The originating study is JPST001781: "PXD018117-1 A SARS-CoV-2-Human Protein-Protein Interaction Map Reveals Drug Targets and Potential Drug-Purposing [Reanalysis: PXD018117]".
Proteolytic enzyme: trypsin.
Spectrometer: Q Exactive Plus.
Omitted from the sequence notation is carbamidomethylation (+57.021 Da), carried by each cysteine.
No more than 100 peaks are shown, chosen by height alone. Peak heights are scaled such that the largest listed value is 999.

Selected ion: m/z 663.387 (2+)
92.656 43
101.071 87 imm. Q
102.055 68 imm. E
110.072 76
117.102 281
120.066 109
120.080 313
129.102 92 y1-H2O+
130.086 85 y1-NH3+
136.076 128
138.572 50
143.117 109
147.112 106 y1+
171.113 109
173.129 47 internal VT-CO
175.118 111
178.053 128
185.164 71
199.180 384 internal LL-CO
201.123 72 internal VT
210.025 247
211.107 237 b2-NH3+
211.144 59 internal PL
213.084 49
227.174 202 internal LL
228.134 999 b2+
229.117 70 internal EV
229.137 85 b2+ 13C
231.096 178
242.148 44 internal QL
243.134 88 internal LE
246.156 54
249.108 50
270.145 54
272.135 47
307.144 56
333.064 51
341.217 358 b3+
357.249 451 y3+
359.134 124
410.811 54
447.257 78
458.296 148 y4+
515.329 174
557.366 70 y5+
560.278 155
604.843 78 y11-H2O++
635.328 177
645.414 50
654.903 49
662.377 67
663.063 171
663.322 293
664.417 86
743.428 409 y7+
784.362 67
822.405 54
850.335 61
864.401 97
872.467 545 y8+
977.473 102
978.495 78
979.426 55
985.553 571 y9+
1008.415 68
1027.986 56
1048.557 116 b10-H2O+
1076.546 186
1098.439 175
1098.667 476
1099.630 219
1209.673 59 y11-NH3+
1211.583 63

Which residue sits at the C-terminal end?
Lysine, i.e. K.

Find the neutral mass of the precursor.
Result 1324.759 Da; calc: (m/z − 1.00728) × 2.

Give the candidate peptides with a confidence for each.
VQLLEGEVTPLK, probability 0.99

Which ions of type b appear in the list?
b2 and b3.

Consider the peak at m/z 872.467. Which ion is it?
The peak at m/z 872.467 is assigned to y8+, which represents the last 8 residues (EGEVTPLK), charge 1+.

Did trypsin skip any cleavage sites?
No missed cleavages.